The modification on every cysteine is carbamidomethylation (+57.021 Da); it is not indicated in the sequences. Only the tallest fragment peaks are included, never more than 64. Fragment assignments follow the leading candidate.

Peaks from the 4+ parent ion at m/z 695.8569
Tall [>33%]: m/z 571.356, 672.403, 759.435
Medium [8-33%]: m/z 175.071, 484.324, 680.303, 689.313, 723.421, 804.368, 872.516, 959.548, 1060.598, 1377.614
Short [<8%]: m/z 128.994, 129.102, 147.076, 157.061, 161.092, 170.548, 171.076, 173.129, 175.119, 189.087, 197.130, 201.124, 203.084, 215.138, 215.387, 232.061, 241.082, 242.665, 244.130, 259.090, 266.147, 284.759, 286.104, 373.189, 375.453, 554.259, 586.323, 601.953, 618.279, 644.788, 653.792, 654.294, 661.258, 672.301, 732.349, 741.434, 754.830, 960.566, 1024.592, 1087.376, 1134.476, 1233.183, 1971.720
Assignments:
175.119: y1 +R
484.324: y4 +PLV
242.665: y4++
571.356: y5 +S
672.403: y6 +T
759.435: y7 +S
872.516: y8 +L
959.548: y9 +S
1060.598: y10 +T
175.071: b2 +SS
618.279: b11++
653.792: b12++ +A
1377.614: b13 +A
689.313: b13++
754.830: b14++ +M
804.368: b15++ +V
157.061: b2-H2O
286.104: b3-H2O
644.788: b12-H2O++
680.303: b13-H2O++
147.076: a2
161.092: internal-TS-CO
171.076: internal-TS-H2O
173.129: internal-VT-CO
189.087: internal-TS
197.130: internal-LT-H2O
201.124: internal-VT
203.084: internal-AM
215.138: internal-LT
241.082: internal-EE-H2O
244.130: internal-DK
259.090: internal-EE
373.189: internal-AAMV
654.294: b12++ iso1
Best candidate: SSEELDMDKVTAAMVLTSLSTSPLVR [0.99]
Modified residues: none; Calculated mass: 2779.3983 Da; Share of listed intensity explained: 80%; Protein match: Zinc finger protein 704 (ZNF704, Q6ZNC4); Neutral mass: 2779.398 Da

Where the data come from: Organism: Homo sapiens. Protein cleavage by trypsin. Fragmentation | HCD.